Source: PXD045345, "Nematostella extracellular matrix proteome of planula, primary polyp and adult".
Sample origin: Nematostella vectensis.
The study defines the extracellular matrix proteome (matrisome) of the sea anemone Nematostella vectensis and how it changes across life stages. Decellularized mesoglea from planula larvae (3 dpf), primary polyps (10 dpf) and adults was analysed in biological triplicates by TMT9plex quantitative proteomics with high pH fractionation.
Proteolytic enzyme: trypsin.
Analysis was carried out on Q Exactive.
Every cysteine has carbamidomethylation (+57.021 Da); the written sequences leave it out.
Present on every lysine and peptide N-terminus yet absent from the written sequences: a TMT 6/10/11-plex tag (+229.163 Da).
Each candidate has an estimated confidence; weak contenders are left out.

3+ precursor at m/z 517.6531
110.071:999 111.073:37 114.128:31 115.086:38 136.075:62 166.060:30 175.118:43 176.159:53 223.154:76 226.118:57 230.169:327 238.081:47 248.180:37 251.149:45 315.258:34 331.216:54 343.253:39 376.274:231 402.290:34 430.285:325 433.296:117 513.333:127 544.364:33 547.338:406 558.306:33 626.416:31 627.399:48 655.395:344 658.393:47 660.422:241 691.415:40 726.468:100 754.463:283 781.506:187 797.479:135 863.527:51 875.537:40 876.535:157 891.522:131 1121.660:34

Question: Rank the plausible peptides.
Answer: TVPQVHINGK
Match probability: 99%

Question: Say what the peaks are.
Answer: {"110.07": "imm H", "223.15": "internal-HI-CO", "226.12": "internal-PQ", "230.17": "whole tag", "251.15": "internal-HI", "331.22": "b1", "376.27": "y1", "402.29": "a2", "430.29": "b2", "433.30": "y2", "547.34": "y3", "627.40": "a4", "655.40": "b4", "660.42": "y4", "726.47": "a5", "754.46": "b5", "797.48": "y5", "863.53": "a6", "891.52": "b6", "1121.66": "y8"}

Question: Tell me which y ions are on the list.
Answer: y1, y2, y3, y4, y5 and y8.

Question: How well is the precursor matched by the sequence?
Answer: Compared with the calculated m/z (517.6521), the error amounts to +1.8 ppm.

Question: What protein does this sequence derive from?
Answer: Glutaredoxin-2, mitochondrial (NEMVEDRAFT_v1g227249, A7SJ69), residues 72 to 81.

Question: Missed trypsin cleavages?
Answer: No site was missed.